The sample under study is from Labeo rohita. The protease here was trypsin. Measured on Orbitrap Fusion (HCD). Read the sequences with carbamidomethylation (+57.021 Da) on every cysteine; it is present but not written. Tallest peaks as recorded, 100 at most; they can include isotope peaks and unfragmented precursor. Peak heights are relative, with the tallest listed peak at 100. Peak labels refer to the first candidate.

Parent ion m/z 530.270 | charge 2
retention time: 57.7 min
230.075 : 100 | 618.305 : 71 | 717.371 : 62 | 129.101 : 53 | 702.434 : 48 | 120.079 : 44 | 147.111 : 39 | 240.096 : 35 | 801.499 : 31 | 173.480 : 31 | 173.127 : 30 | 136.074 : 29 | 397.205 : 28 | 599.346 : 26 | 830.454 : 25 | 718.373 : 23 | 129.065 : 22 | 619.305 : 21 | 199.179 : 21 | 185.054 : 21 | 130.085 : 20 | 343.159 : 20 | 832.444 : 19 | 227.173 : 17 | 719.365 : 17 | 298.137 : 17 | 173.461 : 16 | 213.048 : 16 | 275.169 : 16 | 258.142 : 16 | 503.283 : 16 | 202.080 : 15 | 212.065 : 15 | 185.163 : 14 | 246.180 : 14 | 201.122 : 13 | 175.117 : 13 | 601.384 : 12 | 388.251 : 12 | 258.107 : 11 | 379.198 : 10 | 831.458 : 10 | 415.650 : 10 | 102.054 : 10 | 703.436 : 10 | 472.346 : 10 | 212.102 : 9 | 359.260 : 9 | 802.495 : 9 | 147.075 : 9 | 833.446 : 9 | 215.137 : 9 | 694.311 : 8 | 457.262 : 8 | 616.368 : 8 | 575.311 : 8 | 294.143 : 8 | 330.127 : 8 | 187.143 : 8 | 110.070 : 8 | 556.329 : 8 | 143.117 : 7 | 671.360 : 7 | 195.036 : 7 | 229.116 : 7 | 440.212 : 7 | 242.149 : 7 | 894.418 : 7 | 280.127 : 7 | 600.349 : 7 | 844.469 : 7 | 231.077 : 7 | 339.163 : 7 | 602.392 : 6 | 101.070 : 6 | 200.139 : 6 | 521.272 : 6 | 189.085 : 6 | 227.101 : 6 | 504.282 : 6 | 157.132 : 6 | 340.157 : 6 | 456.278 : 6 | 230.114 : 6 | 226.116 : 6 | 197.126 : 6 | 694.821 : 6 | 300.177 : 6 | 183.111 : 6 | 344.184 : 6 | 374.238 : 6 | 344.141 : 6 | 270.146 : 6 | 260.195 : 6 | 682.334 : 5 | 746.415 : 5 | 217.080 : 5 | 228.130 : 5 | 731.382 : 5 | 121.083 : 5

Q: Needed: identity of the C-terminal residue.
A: It is lysine (K).

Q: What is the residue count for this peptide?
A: It has 9 residues.

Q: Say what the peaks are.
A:
147.11  y1+
275.17  y2+
388.25  y3+
503.28  y4+
618.31  y5+
717.37  y6+
830.45  y7+
230.08  b2+
343.16  b3+
129.10  y1-H2O+
130.09  y1-NH3+
258.14  y2-NH3+
212.07  b2-H2O+
213.05  b2-NH3+
202.08  a2+
330.13  internal VDD
344.14  internal DDL
101.07  imm(Q)
231.08  b2+ isotope
504.28  y4+ isotope
619.31  y5+ isotope
718.37  y6+ isotope
831.46  y7+ isotope

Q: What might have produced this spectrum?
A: DNLVDDLQK [high]

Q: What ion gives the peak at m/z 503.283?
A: It is y4+ at m/z 503.283: the last 4 residues (DLQK), charge 1+.

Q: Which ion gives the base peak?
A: m/z 230.075 is identified as b2+, representing the first 2 residues (DN), charge 1+.

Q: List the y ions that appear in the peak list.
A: y1, y2, y3, y4, y5, y6 and y7.